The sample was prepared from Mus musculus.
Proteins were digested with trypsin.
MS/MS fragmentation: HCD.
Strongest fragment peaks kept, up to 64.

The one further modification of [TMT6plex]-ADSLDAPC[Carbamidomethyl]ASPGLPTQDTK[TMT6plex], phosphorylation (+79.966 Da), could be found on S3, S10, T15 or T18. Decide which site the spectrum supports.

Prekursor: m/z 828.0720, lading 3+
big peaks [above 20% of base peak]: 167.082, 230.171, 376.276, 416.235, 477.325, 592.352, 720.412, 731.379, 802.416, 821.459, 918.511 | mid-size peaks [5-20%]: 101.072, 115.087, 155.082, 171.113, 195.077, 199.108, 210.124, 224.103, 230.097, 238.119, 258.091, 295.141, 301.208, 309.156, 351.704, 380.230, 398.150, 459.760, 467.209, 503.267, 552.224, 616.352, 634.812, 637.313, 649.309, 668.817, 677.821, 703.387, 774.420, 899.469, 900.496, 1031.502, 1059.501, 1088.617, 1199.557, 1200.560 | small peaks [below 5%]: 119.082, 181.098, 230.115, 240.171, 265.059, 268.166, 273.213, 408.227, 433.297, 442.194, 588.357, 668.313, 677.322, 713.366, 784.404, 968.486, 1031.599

Result: site S10, [TMT6plex]-ADSLDAPC[Carbamidomethyl]AS[Phospho]PGLPTQDTK[TMT6plex]. Looking at y6++ at 459.760, y5 at 821.459 and y6 at 918.511, the match is with S10, not with T15. The fragment evidence, b3 at 503.267, b5 at 731.379 and b6 at 802.416, agrees with S10 but not with S3. What is seen for y2 at 477.325, y3 at 592.352 and y6 at 918.511 fits S10 and does not fit T18.

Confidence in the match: almost certain
Peak assignments: imm. Q (101.072); internal-PG (155.082); internal-GL (171.113); internal-PT-H2O (181.098); internal-PT (199.108); internal-PC[Carbamidomethyl]-CO (230.097); internal-TQ (230.115); whole tag (230.171); internal-PC[Carbamidomethyl] (258.091); internal-S[Phospho]P (265.059); internal-PGL (268.166); a1 (273.213); b1 (301.208); y4-H2O++ (351.704); y1 (376.276); b2 (416.235); internal-PTQD (442.194); y6++ (459.760); y2 (477.325); b3 (503.267); a4 (588.357); y3 (592.352); b4 (616.352); y4-NH3 (703.387); b5-H2O (713.366); y4 (720.412); b5 (731.379); a6 (774.420); b6-H2O (784.404); b6 (802.416); y5 (821.459); b7 (899.469); y6-H2O (900.496); y6 (918.511); a8 (1031.502); y7 (1031.599); b8 (1059.501); y8 (1088.617); b10-H3PO4 (1199.557); b10-H3PO4 M+1 (1200.560)